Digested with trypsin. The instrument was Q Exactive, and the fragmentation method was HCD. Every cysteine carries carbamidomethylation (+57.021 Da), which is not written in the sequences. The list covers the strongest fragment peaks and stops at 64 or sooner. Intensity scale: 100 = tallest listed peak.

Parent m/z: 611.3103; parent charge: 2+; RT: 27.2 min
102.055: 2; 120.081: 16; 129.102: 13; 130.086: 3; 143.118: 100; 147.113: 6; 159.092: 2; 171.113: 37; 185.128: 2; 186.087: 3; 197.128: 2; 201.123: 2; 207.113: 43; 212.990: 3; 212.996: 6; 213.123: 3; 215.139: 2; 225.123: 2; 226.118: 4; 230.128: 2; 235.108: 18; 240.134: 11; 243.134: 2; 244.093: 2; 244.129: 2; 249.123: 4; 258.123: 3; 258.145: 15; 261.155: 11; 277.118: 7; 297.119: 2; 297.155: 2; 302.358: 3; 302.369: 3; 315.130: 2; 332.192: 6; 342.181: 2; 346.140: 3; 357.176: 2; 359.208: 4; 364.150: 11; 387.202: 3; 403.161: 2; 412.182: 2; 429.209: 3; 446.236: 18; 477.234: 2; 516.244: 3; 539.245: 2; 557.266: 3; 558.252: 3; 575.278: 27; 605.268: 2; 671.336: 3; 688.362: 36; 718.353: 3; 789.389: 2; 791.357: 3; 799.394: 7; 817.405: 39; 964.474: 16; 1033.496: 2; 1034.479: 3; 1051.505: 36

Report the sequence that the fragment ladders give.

The precursor appears at m/z 611.3103 with charge 2+; its neutral mass is 1220.606 Da.

Beginning at water plus a proton (19.018), read the y ions from the C-terminus:
y1 147.113: +128.095 = K
y2 261.155: +114.042 = N
y3 332.192: +71.037 = A
y4 446.236: +114.044 = N
y5 575.278: +129.042 = E
y6 688.362: +113.084 = L/I
y7 817.405: +129.043 = E
y8 964.474: +147.069 = F
y9 1051.505: +87.031 = S
From the last y ion up to MH+: 170.11 = possibly A + V, or G + L/I (order not shown)

Start at 1.007 (a proton) and follow the b series from the N-terminus:
b2 171.113: +170.106 = possibly A + V, or G + L/I (order not shown)
b3 258.145: +87.032 = S

These steps get as far as [170.106 Da]SFELENANK, leaving the gaps open. L = Leu or Ile.

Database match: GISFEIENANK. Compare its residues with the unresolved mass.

170.106 = GI (calculated 170.106)
Whole peptide: calculated 1220.604 Da, measured 1220.606.

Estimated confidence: very high, 99%
Marked peaks: 102.06 is E immonium, 120.08 is F immonium, 129.10 is y1-H2O, 130.09 is y1-NH3, 143.12 is a2, 147.11 is y1, 171.11 is b2, 186.09 is internal NA, 201.12 is internal IS, 207.11 is internal SF-CO, 215.14 is internal EI-CO, 225.12 is internal EI-H2O, 235.11 is internal SF, 240.13 is b3-H2O, 243.13 is internal EI, 244.09 is internal EN, 244.13 is y2-NH3, 249.12 is internal FE-CO, 258.15 is b3, 261.16 is y2, 277.12 is internal FE, 297.12 is internal ENA-H2O, 315.13 is internal ENA, 332.19 is y3, 346.14 is internal SFE-H2O, 357.18 is internal IEN, 364.15 is internal SFE, 387.20 is b4-H2O, 429.21 is y4-NH3, 446.24 is y4, 477.23 is internal ISFE, 516.24 is b5-H2O, 557.27 is y5-H2O, 558.25 is y5-NH3, 575.28 is y5, 671.34 is y6-NH3, 688.36 is y6, 799.39 is y7-H2O, 817.41 is y7, 964.47 is y8, 1033.50 is y9-H2O, 1034.48 is y9-NH3, 1051.51 is y9